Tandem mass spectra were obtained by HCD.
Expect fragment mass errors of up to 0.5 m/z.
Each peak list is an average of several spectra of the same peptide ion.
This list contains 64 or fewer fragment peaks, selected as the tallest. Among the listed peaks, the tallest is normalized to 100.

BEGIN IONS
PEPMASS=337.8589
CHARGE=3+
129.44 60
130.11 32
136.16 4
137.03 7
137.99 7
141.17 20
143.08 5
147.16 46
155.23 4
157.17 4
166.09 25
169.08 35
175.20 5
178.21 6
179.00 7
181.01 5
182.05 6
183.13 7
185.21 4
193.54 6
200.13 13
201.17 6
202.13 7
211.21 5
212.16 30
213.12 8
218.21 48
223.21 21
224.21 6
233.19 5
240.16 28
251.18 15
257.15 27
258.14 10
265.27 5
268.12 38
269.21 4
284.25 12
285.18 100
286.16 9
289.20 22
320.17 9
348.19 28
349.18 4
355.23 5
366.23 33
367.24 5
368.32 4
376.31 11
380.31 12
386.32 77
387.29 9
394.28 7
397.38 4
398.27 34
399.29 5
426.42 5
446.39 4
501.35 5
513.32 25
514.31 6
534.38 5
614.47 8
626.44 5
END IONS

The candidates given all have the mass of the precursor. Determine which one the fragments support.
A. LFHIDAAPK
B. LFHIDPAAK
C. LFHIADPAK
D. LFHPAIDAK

The answer is B, LFHIDPAAK.

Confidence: 99%
Labelled peaks: y1+ 147.16, y2+ 218.21, y3+ 289.20, y4+ 386.32, y5+ 501.35, y5++ 251.18, y6+ 614.47, y7++ 376.31, b3+ 398.27, b5+ 626.44, y1-NH3+ 130.11, b3-H2O+ 380.31, a2+ 233.19, y4+ iso1 387.29, b3+ iso1 399.29